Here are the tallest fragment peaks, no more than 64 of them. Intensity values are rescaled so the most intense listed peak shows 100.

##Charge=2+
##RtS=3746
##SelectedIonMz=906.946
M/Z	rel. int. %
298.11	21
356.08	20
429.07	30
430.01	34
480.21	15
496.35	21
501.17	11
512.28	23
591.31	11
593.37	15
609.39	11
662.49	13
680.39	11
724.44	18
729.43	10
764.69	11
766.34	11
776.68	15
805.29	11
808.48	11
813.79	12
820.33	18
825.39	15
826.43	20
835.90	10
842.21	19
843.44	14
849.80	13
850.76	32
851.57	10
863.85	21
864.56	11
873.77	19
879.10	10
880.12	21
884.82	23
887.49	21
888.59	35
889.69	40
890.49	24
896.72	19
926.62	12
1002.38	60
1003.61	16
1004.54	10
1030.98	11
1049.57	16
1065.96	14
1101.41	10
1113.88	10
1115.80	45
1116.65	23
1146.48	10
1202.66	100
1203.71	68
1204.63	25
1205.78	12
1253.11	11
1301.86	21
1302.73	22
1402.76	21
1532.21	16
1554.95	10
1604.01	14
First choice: LPAETVSIDYDLEYGK [99%]
Modifications: none | Elemental formula: C82H125N17O29 | Backbone bonds with an ion: 11 of 15 | Taxon: Butyrivibrio fibrisolvens | Precursor neutral mass: 1811.877 Da | Residues whose order the peaks leave open: P2-A3, E13-K16
Fragment ions: 496.35 -> y4, 512.28 -> b5, 593.37 -> b6-H2O, 609.39 -> y5, 680.39 -> b7-H2O, 724.44 -> y6, 766.34 -> y13 2+, 850.76 -> y15 2+, 887.49 -> y7, 926.62 -> b9, 1002.38 -> y8, 1115.80 -> y9, 1116.65 -> y9 isotope, 1202.66 -> y10, 1203.71 -> y10 isotope, 1402.76 -> y12

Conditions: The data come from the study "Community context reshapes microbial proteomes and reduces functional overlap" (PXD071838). Seven gut bacterial species were grown in YCFA medium with wheat straw fiber or fructose as single cultures, pairwise cultures and four-member consortia to test how community partners reshape each species' proteome. Cell pellets and culture supernatants were profiled by GeLC-MS/MS or fractionated shotgun proteomics. Enzymatic digestion was performed using trypsin. Peptides were fragmented with CID. The fragment scans are low resolution (about ±0.5 m/z).